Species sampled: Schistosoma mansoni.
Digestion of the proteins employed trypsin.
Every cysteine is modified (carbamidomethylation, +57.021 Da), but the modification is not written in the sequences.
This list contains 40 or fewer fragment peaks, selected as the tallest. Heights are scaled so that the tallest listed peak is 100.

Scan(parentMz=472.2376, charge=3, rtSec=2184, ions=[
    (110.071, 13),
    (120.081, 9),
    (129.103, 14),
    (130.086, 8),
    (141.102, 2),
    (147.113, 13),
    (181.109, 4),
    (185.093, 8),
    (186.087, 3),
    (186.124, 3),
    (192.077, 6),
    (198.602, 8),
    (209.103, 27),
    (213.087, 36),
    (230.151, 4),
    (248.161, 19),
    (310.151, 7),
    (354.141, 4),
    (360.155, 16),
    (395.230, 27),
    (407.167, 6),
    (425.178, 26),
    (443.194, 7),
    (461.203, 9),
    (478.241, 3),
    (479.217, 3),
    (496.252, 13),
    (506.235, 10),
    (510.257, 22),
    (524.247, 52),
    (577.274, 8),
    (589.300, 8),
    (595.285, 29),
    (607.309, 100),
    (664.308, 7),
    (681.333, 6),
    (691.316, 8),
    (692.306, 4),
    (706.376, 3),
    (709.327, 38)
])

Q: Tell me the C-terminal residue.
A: K, lysine.

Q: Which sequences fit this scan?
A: AHTDVANVPDFTK (confident, 99%)

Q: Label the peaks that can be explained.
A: 607.309 [y_5], 524.247 [b_5], 709.327 [b_7], 213.087 [internal-PD], 595.285 [b_6], 395.230 [y_3], 209.103 [b_2], 425.178 [b_4], 510.257 [y_4], 248.161 [y_2], 360.155 [internal-PDF], 129.103 [y_1-18], 147.113 [y_1], 110.071 [Imm-H], 496.252 [a_5], 506.235 [b_5-18], 461.203 [internal-PDFT], 120.081 [Imm-F], 185.093 [internal-PD-28], 130.086 [y_1-17], 577.274 [b_6-18], 589.300 [y_5-18], 691.316 [b_7-18], 310.151 [b_3], 407.167 [b_4-18], 681.333 [a_7], 181.109 [a_2], 692.306 [b_7-17], 354.141 [internal-HTD], 230.151 [y_2-18], 186.087 [internal-AN], 706.376 [y_6]

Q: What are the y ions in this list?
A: y1, y2, y3, y4, y5 and y6.

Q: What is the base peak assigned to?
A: Assignment for m/z 607.309: y_5, i.e. the last 5 residues (PDFTK), charge 1+.